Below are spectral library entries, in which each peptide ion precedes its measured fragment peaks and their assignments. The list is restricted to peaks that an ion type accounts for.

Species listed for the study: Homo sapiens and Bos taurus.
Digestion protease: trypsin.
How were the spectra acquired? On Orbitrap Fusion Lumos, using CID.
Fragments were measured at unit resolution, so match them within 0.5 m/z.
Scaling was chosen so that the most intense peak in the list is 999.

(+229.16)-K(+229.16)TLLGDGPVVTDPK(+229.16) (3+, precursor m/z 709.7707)
376.2 <240> = y1
473.3 <999> = y2
474.3 <238> = y2 isotope
543.8 <574> = b6(2+)
572.3 <91> = b7(2+)
588.3 <81> = y3
670.8 <152> = b9(2+)
688.3 <346> = b2
720.3 <93> = y12(2+) or b10(2+)
770.3 <93> = b11(2+) or y5-18
788.3 <96> = y5
827.8 <741> = b12(2+)
984.4 <128> = y7
1041.4 <166> = y8
1042.4 <96> = y8 isotope
Conf.: high, 99%

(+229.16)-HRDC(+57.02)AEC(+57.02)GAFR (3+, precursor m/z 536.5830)
175.1 <171> = y1
319.6 <611> = b3(2+)
367.1 <156> = b1
376.2 <174> = y3-17
399.8 <142> = b4(2+)
432.2 <999> = y4-18
450.2 <572> = y4
499.7 <537> = b6(2+)
530.8 <174> = prec-18(3+)
608.1 <420> = b8(2+)
610.2 <565> = y5 or a3
621.2 <157> = y10(2+) or b3-17
643.7 <999> = b9(2+)
717.2 <455> = b10(2+)
739.3 <264> = y6
810.2 <152> = y7
970.3 <286> = y8
Conf.: high, 99%

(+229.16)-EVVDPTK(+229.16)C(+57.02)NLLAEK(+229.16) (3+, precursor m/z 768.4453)
376.2 <70> = y1
458.2 <86> = b2
505.3 <35> = y2
557.2 <48> = b3
576.2 <63> = y3
614.2 <33> = b7(2+)
672.3 <751> = b4
689.3 <74> = y4
808.3 <95> = b10(2+)
816.3 <999> = y10(2+)
864.8 <82> = b11(2+) or y11-18(2+)
899.9 <39> = b12(2+)
Conf.: high, 99%